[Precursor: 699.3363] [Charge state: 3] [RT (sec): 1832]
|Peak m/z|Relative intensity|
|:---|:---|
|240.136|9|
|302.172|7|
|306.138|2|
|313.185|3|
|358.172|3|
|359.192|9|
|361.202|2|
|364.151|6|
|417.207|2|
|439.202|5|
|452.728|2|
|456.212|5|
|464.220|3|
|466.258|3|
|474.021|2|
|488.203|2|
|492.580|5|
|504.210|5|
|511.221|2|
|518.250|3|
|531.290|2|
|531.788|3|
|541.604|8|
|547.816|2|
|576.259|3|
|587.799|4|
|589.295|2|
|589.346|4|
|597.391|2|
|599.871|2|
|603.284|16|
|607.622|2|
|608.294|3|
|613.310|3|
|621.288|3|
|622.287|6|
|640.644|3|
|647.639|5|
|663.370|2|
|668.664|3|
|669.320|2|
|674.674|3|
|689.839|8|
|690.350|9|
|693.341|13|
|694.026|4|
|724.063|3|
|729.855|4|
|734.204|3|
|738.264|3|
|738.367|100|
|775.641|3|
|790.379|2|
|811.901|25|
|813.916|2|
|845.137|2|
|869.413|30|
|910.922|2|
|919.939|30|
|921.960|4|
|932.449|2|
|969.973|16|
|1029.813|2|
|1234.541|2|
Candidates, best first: {"GTVTDFPGFNERADAETLR": "90%"}
Formula: C90H138N26O32
Monoisotopic mass: 2094.9970 Da
Precursor mass error: -4.8 ppm
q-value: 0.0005
Neutral mass: 2094.987 Da
Order not fixed by the main ion series: G1-V3, G8-F9, N10-E11, R12-R19
Peak assignments:
240.136: b3-H2O
302.172: internal TVT
359.192: b4
364.151: internal TDF
456.212: b5-H2O
466.258: y8++
587.799: y10++
603.284: b6-H2O
621.288: b6
689.839: y12++
693.341: prec-H2O+++
729.855: y13-NH3++
738.367: y13++
811.901: y14++
869.413: y15++
919.939: y16++

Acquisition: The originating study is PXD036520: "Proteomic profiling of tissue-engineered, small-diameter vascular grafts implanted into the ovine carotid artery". The sample is from Ovis aries. enzyme=trypsin. Mass spectrometer: timsTOF Pro.